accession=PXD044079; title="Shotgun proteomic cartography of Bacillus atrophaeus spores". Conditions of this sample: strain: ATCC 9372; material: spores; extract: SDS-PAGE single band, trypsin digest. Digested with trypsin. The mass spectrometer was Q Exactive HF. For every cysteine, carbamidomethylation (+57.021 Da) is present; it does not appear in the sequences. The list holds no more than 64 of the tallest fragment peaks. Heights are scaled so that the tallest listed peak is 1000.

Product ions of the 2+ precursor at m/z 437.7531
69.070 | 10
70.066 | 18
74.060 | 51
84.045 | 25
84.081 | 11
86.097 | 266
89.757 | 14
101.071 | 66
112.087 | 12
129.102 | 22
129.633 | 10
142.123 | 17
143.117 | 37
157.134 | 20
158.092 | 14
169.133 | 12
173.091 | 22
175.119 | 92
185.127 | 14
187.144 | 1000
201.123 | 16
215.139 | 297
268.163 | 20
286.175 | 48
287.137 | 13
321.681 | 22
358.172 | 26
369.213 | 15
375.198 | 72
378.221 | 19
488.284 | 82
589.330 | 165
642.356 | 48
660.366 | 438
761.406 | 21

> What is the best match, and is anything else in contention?
TLATLAER [99%]

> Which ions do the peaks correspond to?
a1 74.060; immonium E-H2O 84.045; immonium L/I 86.097; immonium R-NH3 112.087; internal LA-CO 157.134; y1-NH3 158.092; internal AT 173.091; y1 175.119; internal LA 185.127; a2 187.144; b2 215.139; b3-H2O 268.163; b3 286.175; y2-NH3 287.137; y6-H2O++ 321.681; y3-NH3 358.172; b4-H2O 369.213; y3 375.198; y7-H2O++ 378.221; y4 488.284; y5 589.330; y6-H2O 642.356; y6 660.366

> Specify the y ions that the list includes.
y1, y3, y4, y5 and y6.